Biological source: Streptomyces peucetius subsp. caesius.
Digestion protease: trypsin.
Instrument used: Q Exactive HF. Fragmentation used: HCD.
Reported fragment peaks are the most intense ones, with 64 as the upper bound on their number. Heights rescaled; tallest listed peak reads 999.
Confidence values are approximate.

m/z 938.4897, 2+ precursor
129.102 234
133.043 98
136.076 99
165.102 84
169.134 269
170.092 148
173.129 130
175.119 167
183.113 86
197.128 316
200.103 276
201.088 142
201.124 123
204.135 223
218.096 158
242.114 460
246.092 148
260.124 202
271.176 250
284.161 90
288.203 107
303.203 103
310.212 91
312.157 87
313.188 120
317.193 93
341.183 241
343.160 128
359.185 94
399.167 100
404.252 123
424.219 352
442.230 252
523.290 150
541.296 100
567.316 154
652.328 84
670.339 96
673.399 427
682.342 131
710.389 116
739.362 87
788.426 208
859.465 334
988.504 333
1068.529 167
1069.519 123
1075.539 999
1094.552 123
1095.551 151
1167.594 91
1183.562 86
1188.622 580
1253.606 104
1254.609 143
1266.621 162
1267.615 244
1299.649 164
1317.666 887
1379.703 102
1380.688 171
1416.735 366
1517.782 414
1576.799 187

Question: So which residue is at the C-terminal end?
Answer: Arginine, symbol R.

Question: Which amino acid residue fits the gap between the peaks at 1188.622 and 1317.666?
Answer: The peaks are 129.044 apart, matching glutamate (E) with residue mass 129.043.

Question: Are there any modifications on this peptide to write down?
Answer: No modifications to list.

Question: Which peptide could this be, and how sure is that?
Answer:
1. TGTVTVELSEADTAALAAR (0.99)

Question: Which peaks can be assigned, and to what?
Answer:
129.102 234 n/a
133.043 98 n/a
136.076 99 n/a
165.102 84 n/a
169.134 269 n/a
170.092 148 n/a
173.129 130 int TV-CO
175.119 167 y1
183.113 86 int TV-H2O
197.128 316 n/a
200.103 276 n/a
201.088 142 int EA
201.124 123 int TV
204.135 223 n/a
218.096 158 n/a
242.114 460 b3-H2O
246.092 148 n/a
260.124 202 b3
271.176 250 n/a
284.161 90 n/a
288.203 107 n/a
303.203 103 n/a
310.212 91 n/a
312.157 87 n/a
313.188 120 n/a
317.193 93 y3
341.183 241 b4-H2O
343.160 128 n/a
359.185 94 n/a
399.167 100 n/a
404.252 123 n/a
424.219 352 n/a
442.230 252 b5-H2O
523.290 150 n/a
541.296 100 b6-H2O
567.316 154 n/a
652.328 84 n/a
670.339 96 b7-H2O
673.399 427 y7
682.342 131 n/a
710.389 116 n/a
739.362 87 n/a
788.426 208 y8
859.465 334 y9
988.504 333 y10
1068.529 167 n/a
1069.519 123 n/a
1075.539 999 y11
1094.552 123 n/a
1095.551 151 n/a
1167.594 91 n/a
1183.562 86 n/a
1188.622 580 y12
1253.606 104 n/a
1254.609 143 n/a
1266.621 162 n/a
1267.615 244 n/a
1299.649 164 y13-H2O
1317.666 887 y13
1379.703 102 n/a
1380.688 171 n/a
1416.735 366 y14
1517.782 414 y15
1576.799 187 n/a